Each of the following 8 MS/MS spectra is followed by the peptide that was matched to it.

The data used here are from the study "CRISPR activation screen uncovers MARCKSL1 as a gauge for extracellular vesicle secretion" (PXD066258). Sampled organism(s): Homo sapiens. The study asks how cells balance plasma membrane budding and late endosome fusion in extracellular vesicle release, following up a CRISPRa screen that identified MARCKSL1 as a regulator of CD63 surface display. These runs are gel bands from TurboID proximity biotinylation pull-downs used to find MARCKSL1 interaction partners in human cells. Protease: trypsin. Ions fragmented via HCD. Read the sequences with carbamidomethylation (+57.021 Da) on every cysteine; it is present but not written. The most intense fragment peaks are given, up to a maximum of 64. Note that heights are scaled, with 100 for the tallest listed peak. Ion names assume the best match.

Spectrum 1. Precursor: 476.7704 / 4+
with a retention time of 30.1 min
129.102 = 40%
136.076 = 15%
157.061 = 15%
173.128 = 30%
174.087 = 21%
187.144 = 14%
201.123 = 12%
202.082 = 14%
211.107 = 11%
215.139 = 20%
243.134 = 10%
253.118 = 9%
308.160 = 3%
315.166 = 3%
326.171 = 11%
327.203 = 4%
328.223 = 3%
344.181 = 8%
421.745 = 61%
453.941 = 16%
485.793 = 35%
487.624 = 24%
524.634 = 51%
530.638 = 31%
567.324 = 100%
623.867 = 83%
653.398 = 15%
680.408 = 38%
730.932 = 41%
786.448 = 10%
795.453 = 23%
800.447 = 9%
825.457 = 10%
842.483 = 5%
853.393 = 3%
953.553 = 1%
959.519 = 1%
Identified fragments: 842.483: y7 | 421.745: y7^2 | 485.793: y8^2 +K | 567.324: y9^2 +Y | 623.867: y10^2 +L | 680.408: y11^2 +L | 453.941: y11^3 | 730.932: y12^2 +T | 487.624: y12^3 | 795.453: y13^2 +E | 530.638: y13^3 | 202.082: b2 +NS | 315.166: b3 +L | 825.457: y7-NH3 | 953.553: y8-NH3 | 786.448: y13-H2O^2 | 174.087: a2 | 173.128: internal SL-CO | 187.144: internal TL-CO | 201.123: internal SL | 215.139: internal TL | 243.134: internal LE | 326.171: internal LET-H2O | 328.223: internal TLL | 344.181: internal LET | 136.076: immonium Y
Call: NSLETLLYKPVDRVTR [confident]
Calculated mass: 1903.0527 Da | Precursor error: -0.1 ppm

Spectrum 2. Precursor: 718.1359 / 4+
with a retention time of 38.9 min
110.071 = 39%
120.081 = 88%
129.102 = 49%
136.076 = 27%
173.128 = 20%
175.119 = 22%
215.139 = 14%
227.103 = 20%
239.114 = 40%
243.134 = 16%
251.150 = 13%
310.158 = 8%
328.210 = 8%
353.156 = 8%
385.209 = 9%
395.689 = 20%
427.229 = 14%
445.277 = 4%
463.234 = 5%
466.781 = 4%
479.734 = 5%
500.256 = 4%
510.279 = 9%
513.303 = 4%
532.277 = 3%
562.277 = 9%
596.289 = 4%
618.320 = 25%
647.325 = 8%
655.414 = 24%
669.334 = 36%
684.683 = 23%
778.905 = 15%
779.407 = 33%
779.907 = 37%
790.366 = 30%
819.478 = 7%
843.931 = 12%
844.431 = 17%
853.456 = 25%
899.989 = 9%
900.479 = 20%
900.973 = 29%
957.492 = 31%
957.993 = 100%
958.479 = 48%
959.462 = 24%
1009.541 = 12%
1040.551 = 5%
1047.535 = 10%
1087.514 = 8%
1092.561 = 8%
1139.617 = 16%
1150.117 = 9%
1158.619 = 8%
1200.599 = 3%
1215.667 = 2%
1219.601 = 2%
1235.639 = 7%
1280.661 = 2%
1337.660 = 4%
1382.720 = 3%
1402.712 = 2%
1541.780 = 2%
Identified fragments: 175.119: y1 +R | 562.277: y5 | 790.366: y7 +PM | 395.689: y7^2 | 479.734: y9^2 +PA | 215.139: b2 +TI | 1040.551: b9 | 1139.617: b10 +V | 899.989: b16^2 | 385.209: internal DLGV | 596.289: internal PAPMAQ | 120.081: immonium F
Call: TINQIRQDAVKDLGVFIPAPMAQGMR [fairly confident]
Calculated mass: 2868.5102 Da | Precursor error: +1.5 ppm

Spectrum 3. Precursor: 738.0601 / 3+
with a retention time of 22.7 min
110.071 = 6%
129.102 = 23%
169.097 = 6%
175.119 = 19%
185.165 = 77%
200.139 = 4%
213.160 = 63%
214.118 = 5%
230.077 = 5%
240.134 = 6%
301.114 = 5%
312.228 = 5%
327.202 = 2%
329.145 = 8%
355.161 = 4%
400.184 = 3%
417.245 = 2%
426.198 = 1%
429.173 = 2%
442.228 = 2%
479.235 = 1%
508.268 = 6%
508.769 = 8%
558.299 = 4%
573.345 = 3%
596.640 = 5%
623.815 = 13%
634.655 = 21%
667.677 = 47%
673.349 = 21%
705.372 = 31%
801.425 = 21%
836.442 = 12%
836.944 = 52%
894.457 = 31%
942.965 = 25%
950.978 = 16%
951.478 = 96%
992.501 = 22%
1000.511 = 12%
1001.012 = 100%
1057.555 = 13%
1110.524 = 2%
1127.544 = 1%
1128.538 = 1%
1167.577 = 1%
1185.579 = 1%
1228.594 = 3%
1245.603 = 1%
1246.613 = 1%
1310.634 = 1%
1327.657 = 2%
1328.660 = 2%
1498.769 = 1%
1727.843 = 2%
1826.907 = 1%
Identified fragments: 175.119: y1 +R | 417.245: y3 +LE | 573.345: y4 +R | 508.268: y8^2 | 836.442: y14^2 | 950.978: y16^2 +ND | 1000.511: y17^2 +V | 213.160: b2 +VL | 312.228: b3 +V | 1127.544: y9-NH3 | 1228.594: y10-NH3 | 1327.657: y11-NH3 | 185.165: a2 | 301.114: internal NDA | 327.202: internal LVN | 329.145: internal VND | 400.184: internal VNDA | 429.173: internal NDAQ | 442.228: internal LVND | 1128.538: y9-NH3+i | 1328.660: y11-NH3+i
Call: VLVNDAQKVTEGQQERLER [fairly confident]
Calculated mass: 2211.1608 Da | Precursor error: -1.0 ppm

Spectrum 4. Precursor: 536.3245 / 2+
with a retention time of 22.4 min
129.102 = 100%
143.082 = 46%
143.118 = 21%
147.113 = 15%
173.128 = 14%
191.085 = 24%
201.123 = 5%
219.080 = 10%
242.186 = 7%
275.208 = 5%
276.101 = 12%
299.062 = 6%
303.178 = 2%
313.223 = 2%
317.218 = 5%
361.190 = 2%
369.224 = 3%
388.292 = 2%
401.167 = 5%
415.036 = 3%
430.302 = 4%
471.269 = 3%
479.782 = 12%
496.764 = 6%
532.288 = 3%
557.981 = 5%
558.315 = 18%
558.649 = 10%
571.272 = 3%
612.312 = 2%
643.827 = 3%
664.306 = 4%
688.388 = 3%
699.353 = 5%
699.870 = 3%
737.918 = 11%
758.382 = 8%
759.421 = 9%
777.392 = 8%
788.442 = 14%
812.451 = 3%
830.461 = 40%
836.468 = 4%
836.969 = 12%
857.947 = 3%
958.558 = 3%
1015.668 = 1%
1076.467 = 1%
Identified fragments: 147.113: y1 +K | 317.218: y3 +GI | 430.302: y4 +I | 688.388: y6 +EE | 759.421: y7 +A | 830.461: y8 +A | 958.558: y9 +K | 479.782: y9^2 | 242.186: b2 +LK | 313.223: b3 +A | 812.451: b8 | 129.102: y1-H2O | 471.269: y9-NH3^2 | 401.167: internal AAEE
Call: LKAAEEIGIK [confident]
Calculated mass: 1070.6336 Da | Precursor error: +0.8 ppm

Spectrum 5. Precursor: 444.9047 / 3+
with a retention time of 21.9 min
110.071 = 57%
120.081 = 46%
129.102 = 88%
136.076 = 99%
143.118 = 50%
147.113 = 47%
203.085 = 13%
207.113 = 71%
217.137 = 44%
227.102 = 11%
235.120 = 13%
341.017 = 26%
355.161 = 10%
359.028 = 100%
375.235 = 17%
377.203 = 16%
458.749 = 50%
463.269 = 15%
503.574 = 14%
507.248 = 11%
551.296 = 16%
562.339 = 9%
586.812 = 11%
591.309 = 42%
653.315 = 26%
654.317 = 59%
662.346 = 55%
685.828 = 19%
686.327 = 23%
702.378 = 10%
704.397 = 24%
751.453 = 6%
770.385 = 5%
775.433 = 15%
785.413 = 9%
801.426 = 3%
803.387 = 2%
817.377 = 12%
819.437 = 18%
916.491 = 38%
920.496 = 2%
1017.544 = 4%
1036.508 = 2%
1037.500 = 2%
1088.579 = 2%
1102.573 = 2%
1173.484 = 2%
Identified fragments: 147.113: y1 +K | 463.269: y4 +GKM | 562.339: y5 +V | 819.437: y7 +EQ | 916.491: y8 +P | 458.749: y8^2 | 1017.544: y9 +T | 1088.579: y10 +A | 129.102: y1-H2O | 801.426: y7-H2O | 217.137: a2
Call: IMATPEQVGKMK [confident]
Calculated mass: 1331.6941 Da | Precursor error: -1.4 ppm

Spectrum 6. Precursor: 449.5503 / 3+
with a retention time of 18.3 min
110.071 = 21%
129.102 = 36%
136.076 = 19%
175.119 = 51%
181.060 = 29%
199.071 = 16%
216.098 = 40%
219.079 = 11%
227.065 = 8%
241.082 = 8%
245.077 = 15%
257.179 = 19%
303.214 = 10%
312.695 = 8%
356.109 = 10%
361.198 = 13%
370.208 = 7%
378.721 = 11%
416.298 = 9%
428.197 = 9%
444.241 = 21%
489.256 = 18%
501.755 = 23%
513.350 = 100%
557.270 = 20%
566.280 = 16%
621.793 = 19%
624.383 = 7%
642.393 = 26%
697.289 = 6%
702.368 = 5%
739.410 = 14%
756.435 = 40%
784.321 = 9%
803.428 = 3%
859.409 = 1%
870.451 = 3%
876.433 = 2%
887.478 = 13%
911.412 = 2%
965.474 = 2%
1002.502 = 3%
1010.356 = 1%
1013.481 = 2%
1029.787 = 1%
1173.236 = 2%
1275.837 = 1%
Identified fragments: 175.119: y1 +R | 303.214: y2 +K | 416.298: y3 +L | 513.350: y4 +P | 257.179: y4^2 | 642.393: y5 +E | 756.435: y6 +N | 378.721: y6^2 | 887.478: y7 +M | 444.241: y7^2 | 1002.502: y8 +D | 501.755: y8^2 | 566.280: y9^2 +E | 216.098: b2 +SQ | 624.383: y5-H2O | 312.695: y5-H2O^2 | 739.410: y6-NH3 | 370.208: y6-NH3^2 | 870.451: y7-NH3 | 557.270: y9-H2O^2 | 621.793: y10-NH3^2 | 199.071: b2-NH3 | 227.065: internal ED-H2O | 245.077: internal ED
Call: SQEDMNEPLKR [confident]
Calculated mass: 1345.6296 Da | Precursor error: -0.4 ppm

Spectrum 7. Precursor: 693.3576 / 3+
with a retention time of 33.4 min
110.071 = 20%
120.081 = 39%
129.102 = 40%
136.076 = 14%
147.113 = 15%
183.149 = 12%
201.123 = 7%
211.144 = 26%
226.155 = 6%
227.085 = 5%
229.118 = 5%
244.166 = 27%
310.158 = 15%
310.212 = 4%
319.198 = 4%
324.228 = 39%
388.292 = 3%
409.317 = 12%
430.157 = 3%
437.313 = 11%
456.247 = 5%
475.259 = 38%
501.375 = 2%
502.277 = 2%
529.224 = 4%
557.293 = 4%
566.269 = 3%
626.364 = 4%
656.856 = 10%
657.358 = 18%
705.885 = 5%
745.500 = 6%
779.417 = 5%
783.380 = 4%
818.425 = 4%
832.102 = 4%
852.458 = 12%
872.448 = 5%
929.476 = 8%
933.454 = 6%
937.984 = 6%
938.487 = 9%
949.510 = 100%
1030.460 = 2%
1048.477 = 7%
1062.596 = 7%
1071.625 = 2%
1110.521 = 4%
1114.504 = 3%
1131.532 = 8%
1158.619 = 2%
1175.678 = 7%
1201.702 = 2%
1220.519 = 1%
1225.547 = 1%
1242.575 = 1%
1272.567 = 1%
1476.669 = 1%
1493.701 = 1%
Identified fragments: 147.113: y1 +K | 783.380: y6 | 1131.532: y9 +PNH | 566.269: y9^2 | 1493.701: y12 +SFQ | 226.155: b2 +KP | 129.102: y1-H2O | 1114.504: y9-NH3 | 1242.575: y10-NH3 | 1476.669: y12-NH3 | 211.144: b4-NH3^2 | 310.212: internal PVL | 110.071: immonium H | 120.081: immonium F
Call: KPVLFSFQPNHFFNNNK [fairly confident]
Calculated mass: 2077.0534 Da | Precursor error: -1.2 ppm

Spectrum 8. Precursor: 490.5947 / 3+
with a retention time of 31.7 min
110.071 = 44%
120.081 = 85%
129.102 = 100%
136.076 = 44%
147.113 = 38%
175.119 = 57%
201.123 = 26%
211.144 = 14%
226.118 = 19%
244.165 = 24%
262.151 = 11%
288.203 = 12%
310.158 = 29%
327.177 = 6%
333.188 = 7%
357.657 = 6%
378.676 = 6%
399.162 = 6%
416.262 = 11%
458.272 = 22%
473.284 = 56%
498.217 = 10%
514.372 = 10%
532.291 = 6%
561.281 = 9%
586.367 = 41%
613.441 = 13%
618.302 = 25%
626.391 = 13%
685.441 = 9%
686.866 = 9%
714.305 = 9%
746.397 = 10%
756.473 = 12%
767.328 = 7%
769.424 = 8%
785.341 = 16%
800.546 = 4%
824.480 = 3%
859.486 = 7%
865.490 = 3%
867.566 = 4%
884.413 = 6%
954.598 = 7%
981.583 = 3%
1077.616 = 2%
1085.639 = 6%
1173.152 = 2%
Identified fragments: 175.119: y1 +R | 416.262: y4 +ALG | 473.284: y5 +G | 586.367: y6 +L | 685.441: y7 +V | 756.473: y8 +A | 981.583: y10 +PQ | 714.305: b7 | 785.341: b8 +A | 884.413: b9 +V | 767.328: b8-H2O
Call: SSAQDPQAVLGALGR [confident]
Calculated mass: 1468.7634 Da | Precursor error: -0.8 ppm